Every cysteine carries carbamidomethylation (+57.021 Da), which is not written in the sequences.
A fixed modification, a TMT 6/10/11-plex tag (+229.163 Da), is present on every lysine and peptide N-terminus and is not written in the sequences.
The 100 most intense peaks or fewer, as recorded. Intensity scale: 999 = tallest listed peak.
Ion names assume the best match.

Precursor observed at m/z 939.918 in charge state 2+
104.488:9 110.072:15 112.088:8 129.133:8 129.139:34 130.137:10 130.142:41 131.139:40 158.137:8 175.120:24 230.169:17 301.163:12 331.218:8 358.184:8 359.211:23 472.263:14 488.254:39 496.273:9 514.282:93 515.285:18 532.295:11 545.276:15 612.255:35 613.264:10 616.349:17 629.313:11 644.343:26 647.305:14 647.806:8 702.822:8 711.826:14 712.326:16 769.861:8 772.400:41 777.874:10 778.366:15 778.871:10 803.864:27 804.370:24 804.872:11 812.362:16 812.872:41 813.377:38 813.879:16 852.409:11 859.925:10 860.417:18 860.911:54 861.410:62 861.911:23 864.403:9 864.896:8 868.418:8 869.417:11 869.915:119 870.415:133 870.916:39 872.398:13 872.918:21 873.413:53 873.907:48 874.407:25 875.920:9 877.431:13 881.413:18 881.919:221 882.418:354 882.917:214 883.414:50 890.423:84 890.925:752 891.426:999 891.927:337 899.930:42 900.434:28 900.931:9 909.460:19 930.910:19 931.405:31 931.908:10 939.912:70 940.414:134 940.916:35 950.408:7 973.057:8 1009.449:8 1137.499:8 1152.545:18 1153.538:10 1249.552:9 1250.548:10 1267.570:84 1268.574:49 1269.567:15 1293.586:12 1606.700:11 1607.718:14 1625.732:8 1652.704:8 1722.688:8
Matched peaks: 175.120: y1 +R, 612.255: y5, 359.211: b1 +E, 488.254: b2 +E, 545.276: b3 +G, 644.343: b4 +V, 772.400: b5 +Q, 909.460: b6 +H, 1152.545: b9 +GGE, 1267.570: b10 +D, 301.163: y3-H3PO4, 514.282: y5-H3PO4, 629.313: y6-H3PO4, 872.398: y9-H3PO4, 1009.449: y10-H3PO4, 647.305: y13-H3PO4++, 711.826: y14-H3PO4++, 1249.552: b10-H2O, 1250.548: b10-NH3, 803.864: b14-H3PO4++, 331.218: a1, 616.349: a4, 890.925: precursor-H3PO4++, 930.910: precursor-H2O++, 931.405: precursor-NH3++, 939.912: precursor++, 110.072: immonium H, 112.088: immonium R-NH3, 230.169: tag ion, 129.133: tag reporter, 129.139: tag reporter, 130.137: tag reporter, 130.142: tag reporter, 131.139: tag reporter, 515.285: y5-H3PO4 iso1, 613.264: y5 iso1, 647.806: y13-H3PO4++ iso1, 712.326: y14-H3PO4++ iso1, 804.370: b14-H3PO4++ iso1, 804.872: b14-H3PO4++ iso2, 891.426: precursor-H3PO4++ iso1, 891.927: precursor-H3PO4++ iso2, 931.908: precursor-NH3++ iso1, 940.414: precursor++ iso1, 940.916: precursor++ iso2, 1268.574: b10 iso1, 1269.567: b10 iso2
Peptide candidates:
  EEGVQHGGEDGRGS(ph)R | very high
PTMs: phosphorylation on S14
Formula: C68[13C]4H117N25[15N]O31P
Intensity explained: 62%
Backbone bonds with an ion: 9 of 14
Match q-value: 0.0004
Protein: Acyl-CoA-binding domain-containing protein 5A (acbd5a, Q502L1)
Position in protein: 338-352
Observed mass: 1877.821 Da

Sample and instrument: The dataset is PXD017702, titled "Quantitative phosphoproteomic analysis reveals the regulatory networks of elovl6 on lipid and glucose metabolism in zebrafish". Taxonomy: Danio rerio. Experimental condition: material: liver; extract: IMAC phosphopeptide enrichment; tmt mix: wild type and elovl6 knockout livers. Digestion protease: trypsin. MS2 spectra: HCD, acquired on Q Exactive Plus.